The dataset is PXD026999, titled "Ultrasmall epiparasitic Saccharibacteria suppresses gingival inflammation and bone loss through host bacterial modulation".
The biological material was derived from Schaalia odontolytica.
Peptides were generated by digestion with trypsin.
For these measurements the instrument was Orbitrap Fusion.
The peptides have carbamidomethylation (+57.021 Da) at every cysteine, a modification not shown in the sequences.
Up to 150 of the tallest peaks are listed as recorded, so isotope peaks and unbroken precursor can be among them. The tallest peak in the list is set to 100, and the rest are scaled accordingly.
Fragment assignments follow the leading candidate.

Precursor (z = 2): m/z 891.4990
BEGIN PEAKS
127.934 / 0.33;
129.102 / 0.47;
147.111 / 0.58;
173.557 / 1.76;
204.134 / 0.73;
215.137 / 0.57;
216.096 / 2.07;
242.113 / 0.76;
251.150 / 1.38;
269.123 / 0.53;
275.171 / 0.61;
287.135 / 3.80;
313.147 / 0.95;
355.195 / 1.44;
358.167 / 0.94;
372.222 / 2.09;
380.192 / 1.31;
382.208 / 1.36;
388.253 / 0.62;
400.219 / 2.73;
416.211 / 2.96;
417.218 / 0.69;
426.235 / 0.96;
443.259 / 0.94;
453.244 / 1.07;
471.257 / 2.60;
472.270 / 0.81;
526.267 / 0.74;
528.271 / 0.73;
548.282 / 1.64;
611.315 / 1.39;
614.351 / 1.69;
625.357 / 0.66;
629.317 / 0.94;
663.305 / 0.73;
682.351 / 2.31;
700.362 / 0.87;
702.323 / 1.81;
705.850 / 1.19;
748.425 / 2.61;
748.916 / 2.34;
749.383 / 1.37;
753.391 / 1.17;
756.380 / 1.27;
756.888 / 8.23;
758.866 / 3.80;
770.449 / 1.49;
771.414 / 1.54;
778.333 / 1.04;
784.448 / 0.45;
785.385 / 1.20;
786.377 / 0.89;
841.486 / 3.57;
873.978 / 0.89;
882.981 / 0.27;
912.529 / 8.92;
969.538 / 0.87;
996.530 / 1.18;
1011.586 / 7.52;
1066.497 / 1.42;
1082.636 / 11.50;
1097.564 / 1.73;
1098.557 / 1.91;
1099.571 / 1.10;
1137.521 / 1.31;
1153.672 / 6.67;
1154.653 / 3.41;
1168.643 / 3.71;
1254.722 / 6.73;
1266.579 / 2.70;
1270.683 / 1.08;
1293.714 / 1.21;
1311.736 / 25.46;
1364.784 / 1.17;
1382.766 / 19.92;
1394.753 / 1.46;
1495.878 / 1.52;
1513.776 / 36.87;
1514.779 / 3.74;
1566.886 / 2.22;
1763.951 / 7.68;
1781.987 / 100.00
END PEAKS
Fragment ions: {"129.10": "y1-H2O", "147.11": "y1", "204.13": "y2", "216.10": "b3", "269.12": "b4-H2O", "275.17": "y3", "287.14": "b4", "372.22": "a5", "382.21": "b5-H2O", "388.25": "y4", "400.22": "b5", "443.26": "a6", "453.24": "b6-H2O", "471.26": "b6", "528.27": "b7", "611.32": "b8-H2O", "614.35": "y6", "629.32": "b8", "682.35": "b9-H2O", "700.36": "b9", "748.43": "y16 2+", "753.39": "b10-H2O", "770.45": "y7", "771.41": "b10", "841.49": "y8", "882.98": "prec-NH3 2+", "912.53": "y9", "1011.59": "y10", "1082.64": "y11", "1153.67": "y12", "1168.64": "b14", "1254.72": "y13", "1293.71": "y14-H2O", "1311.74": "y14", "1364.78": "y15-H2O", "1382.77": "y15", "1394.75": "b16", "1495.88": "y16", "1566.89": "y17", "1781.99": "prec"}
Peptide matches:
* SGAALAGTAAVAARPELAGK, 99%
Formula: C76H132N24O25; Calculated monoisotopic mass: 1780.9795 Da; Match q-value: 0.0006; Neutral mass: 1780.983 Da; Peptide ends: one end was not made by the enzyme